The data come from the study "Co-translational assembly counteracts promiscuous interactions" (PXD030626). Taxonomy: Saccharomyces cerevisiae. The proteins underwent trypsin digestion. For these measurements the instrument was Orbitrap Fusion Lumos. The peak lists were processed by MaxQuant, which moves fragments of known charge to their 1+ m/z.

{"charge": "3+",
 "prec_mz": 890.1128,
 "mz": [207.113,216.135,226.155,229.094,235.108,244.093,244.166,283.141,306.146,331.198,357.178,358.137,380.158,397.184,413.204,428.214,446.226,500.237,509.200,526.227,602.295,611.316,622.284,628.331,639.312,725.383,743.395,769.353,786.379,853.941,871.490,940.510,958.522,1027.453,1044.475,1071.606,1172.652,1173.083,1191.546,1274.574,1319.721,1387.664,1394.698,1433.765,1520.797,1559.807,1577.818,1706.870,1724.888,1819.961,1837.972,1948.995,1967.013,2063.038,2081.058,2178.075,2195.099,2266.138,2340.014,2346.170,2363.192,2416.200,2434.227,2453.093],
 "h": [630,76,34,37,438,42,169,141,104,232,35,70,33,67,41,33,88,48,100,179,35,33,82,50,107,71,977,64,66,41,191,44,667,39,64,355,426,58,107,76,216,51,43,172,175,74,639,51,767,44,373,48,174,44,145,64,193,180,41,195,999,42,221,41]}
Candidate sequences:
1. SFAPANNELFGSNFTISKPTVDSPK (0.99)
Molecular formula: C120H182N30O39; Calculated monoisotopic mass: 2667.3180 Da; Mass error: -0.6 ppm; Matched intensity: 92%; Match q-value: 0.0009; Peptide ends: one end was not made by the enzyme; Residues whose order the peaks leave open: S1-F2, P19-V21, P24-K25
Explained peaks: y22 2363.192, y7 743.395, y16 1724.888, y9 958.522, y15 1577.818, a2 207.113, b2 235.108, y11 1172.652, y17 1837.972, y10 1071.606, y3 331.198, y23 2434.227, y12 1319.721, y22-17 2346.170, y20 2195.099, y8 871.490, y21 2266.138, internal PANNE 526.227, y14 1520.797, y18 1967.013, y13 1433.765, y2 244.166, y19 2081.058, internal PAN 283.141, internal PANNEL 639.312, b3 306.146, y4 446.226, internal SK 216.135, y15-18 1559.807, y7-18 725.383, internal NNE 358.137, internal PANN 397.184, y20-17 2178.075, y22-18(2+) 1173.083, y16-18 1706.870, y6-18 628.331, internal PTVDS 500.237, y18-18 1948.995, y19-18 2063.038, y9-18 940.510, y17-18 1819.961, y23-18 2416.200, internal NE 244.093, y16-18(2+) 853.941, internal PTVD 413.204, internal NN 229.094, internal NEL 357.178, y2-18 226.155, y4-18 428.214